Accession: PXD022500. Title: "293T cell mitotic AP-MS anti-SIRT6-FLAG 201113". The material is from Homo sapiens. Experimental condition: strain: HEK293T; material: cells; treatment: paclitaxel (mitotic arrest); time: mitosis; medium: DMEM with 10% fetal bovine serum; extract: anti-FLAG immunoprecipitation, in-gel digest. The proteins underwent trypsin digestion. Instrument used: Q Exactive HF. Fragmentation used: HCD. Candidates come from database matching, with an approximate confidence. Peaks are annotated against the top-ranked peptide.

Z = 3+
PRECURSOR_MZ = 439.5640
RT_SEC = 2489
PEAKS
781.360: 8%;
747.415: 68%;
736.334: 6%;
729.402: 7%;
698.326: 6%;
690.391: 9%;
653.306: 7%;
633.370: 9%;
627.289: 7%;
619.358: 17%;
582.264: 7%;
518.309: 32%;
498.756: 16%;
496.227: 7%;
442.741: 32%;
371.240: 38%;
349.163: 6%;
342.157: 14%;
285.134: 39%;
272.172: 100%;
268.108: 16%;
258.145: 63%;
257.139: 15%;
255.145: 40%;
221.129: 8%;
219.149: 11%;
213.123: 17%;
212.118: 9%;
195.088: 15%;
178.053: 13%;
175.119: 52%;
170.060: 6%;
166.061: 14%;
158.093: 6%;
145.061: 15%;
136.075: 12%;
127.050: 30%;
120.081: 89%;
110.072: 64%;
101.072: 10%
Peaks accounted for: 272.17 (y2+), 120.08 (imm(F)), 747.42 (y7+), 110.07 (imm(H)), 258.15 (a2+), 175.12 (y1+), 255.15 (y2-NH3+), 285.13 (internal-FH), 371.24 (y3+), 442.74 (y8++), 518.31 (y4+), 619.36 (y5+), 195.09 (internal-HG), 257.14 (internal-FH-CO), 145.06 (a1+), 342.16 (internal-FHG), 690.39 (y6+), 781.36 (b7-H2O+), 729.40 (y7-H2O+), 627.29 (b5+), 158.09 (y1-NH3+), 698.33 (b6+)
Interpretation: [Carbamidomethyl]-DLFHGATFVPR
Reliability: fair
Not ruled out: D[Carbamidomethyl]LFHGATFVPR - speculative
Positional isomers that this scan does not fully resolve.